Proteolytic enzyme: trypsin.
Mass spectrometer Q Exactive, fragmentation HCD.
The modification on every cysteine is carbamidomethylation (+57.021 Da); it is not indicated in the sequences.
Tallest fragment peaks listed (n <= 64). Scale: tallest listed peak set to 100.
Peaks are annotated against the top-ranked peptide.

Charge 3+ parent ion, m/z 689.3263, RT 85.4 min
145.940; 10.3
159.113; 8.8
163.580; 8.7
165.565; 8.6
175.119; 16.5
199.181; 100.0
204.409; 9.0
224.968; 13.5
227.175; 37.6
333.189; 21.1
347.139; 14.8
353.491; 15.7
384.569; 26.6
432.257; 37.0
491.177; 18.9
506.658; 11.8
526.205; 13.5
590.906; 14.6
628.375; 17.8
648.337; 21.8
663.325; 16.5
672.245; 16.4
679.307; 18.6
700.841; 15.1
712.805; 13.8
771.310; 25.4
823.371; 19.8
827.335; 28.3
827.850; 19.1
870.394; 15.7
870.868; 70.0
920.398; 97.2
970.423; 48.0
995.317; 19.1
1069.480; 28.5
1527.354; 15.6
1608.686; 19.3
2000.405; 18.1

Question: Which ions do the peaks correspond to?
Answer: 175.119: y1, 663.325: y5, 823.371: y6, 970.423: y7, 1069.480: y8, 827.335: y13++, 870.868: y14++, 920.398: y15++, 227.175: b2, 199.181: a2

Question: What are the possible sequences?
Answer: LIVSTECGHVFCSQCLR
Confidence: 99%

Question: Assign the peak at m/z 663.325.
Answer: m/z 663.325 is assigned as y5, that is, the last 5 residues (SQCLR), charge 1+.

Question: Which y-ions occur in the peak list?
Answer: y1, y5, y6, y7, y8, y13, y14 and y15.

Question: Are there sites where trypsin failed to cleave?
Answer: Missed cleavages: none.